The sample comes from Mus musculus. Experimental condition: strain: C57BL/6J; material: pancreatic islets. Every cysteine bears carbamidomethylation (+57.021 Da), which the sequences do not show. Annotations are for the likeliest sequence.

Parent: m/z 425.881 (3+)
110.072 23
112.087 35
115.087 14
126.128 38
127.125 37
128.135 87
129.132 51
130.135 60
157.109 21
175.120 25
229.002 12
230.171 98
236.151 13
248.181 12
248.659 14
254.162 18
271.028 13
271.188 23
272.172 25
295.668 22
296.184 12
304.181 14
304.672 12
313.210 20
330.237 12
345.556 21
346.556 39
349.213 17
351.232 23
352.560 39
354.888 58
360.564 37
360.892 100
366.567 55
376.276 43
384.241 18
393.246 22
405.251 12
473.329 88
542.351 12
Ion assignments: none
Shortlist: no peptide assigned
Measured neutral mass: 1274.621 Da